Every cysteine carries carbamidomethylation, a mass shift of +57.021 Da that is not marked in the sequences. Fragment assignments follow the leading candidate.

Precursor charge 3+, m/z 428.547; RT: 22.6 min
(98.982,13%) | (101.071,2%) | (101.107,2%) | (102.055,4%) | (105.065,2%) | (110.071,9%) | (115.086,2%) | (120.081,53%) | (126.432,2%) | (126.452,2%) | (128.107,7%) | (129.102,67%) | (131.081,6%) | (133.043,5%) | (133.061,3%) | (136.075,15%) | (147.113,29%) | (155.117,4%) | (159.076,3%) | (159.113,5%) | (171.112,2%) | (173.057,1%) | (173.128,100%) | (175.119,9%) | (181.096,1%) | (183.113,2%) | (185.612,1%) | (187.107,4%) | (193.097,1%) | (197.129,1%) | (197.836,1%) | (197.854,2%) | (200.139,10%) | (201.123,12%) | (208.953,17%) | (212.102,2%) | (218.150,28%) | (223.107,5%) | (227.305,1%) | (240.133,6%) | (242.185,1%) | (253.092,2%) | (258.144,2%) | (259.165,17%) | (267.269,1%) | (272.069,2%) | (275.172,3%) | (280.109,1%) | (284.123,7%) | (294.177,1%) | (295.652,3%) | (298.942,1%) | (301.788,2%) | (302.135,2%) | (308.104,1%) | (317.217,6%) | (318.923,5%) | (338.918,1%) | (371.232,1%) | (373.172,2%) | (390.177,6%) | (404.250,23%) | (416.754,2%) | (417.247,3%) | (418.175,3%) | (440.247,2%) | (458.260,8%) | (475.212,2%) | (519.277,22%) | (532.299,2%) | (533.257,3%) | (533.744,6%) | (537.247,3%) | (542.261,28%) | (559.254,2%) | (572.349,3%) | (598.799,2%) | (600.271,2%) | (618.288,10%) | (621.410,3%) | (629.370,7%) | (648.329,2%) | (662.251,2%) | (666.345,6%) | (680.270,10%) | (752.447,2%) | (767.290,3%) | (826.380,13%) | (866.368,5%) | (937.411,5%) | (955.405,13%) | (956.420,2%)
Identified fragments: 147.113: y_1; 218.150: y_2; 317.217: y_3; 159.113: y_3++; 404.250: y_4; 519.277: y_5; 666.345: y_6; 826.380: y_7; 542.261: y_9++; 598.799: y_10++; 201.123: b_2; 458.260: b_4; 618.288: b_5; 533.744: b_9++; 129.102: y_1-H2O; 200.139: y_2-H2O; 648.329: y_6-H2O; 937.411: y_8-H2O; 533.257: y_9-H2O++; 183.113: b_2-H2O; 440.247: b_4-H2O; 475.212: b_8-H2O++; 173.128: a_2; 171.112: int. VA; 187.107: int. SV; 240.133: int. KE-H2O; 242.185: int. IK; 258.144: int. KE; 280.109: int. CF-CO; 284.123: int. DSV-H2O; 302.135: int. DSV; 308.104: int. CF; 371.232: int. IKE; 373.172: int. DSVA; 418.175: int. KEC; 101.107: immonium K; 102.055: immonium E; 120.081: immonium F; 133.043: immonium C(cam)
Plausible peptides:
#1 SIKECFDSVAK: 0.99
Modified residues: only the fixed ones | Cleavages seen: 9 of 10 | Neutral mass: 1282.619 Da | Order not shown by the fragments: K3-E4

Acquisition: The sample was sourced from Sordaria macrospora. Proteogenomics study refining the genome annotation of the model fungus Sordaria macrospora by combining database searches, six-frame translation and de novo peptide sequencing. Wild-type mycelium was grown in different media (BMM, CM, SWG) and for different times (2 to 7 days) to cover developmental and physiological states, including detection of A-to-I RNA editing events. Experimental condition: strain: R19027 (wild type); genotype: wild type; genome: PRJNA391581; material: mycelium; time: 7 days; medium: BMM liquid medium; method: trypsin digestion, pH 8. The peptides result from digestion with trypsin.